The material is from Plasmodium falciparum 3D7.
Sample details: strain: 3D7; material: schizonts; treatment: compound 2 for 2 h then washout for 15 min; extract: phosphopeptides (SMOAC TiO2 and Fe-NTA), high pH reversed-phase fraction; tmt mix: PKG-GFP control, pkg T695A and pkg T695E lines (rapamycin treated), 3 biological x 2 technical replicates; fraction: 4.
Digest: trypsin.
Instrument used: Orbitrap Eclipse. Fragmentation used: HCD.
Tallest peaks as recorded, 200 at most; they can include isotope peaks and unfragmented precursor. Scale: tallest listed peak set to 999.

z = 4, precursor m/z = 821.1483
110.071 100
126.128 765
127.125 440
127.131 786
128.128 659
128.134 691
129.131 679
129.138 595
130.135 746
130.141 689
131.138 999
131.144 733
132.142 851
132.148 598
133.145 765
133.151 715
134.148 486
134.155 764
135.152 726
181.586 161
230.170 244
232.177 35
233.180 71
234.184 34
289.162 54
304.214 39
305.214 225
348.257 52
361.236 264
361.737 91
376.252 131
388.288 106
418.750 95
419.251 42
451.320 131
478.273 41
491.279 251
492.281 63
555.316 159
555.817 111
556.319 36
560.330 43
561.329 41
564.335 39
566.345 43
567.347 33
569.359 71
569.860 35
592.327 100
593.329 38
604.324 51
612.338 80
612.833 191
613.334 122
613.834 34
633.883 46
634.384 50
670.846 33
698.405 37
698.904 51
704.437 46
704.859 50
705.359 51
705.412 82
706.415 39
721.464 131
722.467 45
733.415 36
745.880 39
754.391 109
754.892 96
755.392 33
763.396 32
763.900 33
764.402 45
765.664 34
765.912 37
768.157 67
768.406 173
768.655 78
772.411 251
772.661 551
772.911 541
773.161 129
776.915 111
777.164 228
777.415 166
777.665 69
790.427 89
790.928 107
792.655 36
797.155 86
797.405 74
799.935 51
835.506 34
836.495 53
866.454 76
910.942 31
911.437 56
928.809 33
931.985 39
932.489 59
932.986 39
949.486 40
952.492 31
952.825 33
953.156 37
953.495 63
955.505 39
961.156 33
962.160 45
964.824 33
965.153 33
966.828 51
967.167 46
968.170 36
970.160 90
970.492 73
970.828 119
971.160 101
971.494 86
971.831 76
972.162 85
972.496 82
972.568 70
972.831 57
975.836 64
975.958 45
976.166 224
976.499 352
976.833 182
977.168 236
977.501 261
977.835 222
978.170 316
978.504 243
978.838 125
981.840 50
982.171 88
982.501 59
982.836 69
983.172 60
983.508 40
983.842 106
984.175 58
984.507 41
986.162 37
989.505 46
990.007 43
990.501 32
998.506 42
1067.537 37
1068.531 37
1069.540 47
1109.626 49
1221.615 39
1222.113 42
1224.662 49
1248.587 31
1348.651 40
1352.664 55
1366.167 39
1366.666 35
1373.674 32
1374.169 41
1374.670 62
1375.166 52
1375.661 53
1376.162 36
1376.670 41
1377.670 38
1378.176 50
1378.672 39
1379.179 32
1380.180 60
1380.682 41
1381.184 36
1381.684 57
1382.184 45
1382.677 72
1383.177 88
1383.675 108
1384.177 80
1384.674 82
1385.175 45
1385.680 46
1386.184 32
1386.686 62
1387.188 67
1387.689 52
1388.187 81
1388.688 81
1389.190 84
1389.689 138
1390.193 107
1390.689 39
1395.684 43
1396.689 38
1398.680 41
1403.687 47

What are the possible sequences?
1) (tmtpro)-ADTLK(tmtpro)EES(ph)DVS(ph)DNHHNNRK(tmtpro): 99%

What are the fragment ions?
tag reporter (131.138), tag reporter (132.142), tag reporter (127.131), tag reporter (126.128), tag reporter (133.145), tag reporter (134.155), tag reporter (130.135), tag reporter (131.144), tag reporter (135.152), tag reporter (133.151), tag reporter (128.134), tag reporter (130.141), tag reporter (129.131), tag reporter (128.128), tag reporter (132.148), tag reporter (129.138), tag reporter (134.148), tag reporter (127.125), y3++ (361.236), b2 (491.279), cleaved tag (305.214), y6++ (555.316), b1 (376.252), y1 (451.320), y3 (721.464), y6++ isotope (555.817), b9-H3PO4++ isotope (790.928), b3 (592.327), imm H (110.071), y3++ isotope (361.737), b9-H3PO4++ (790.427), b4 (705.412), y7++ (612.338), b5++ (569.359), y5 (972.568), b2 isotope (492.281), a1 (348.257), b7++ isotope (698.904), b6++ isotope (634.384), y6 (1109.626), b6++ (633.883), y3-NH3 (704.437), y3 isotope (722.467), y5-NH3++ (478.273), b4 isotope (706.415), a3 (564.335), y2++ (304.214), b3 isotope (593.329), b7++ (698.405), y6++ 2nd isotope (556.319), b5++ isotope (569.860), y4 (835.506)

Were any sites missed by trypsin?
The count is 2, after K5 and R18.

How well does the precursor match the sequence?
The calculated value is m/z 821.1497, and the resulting error is -1.7 ppm.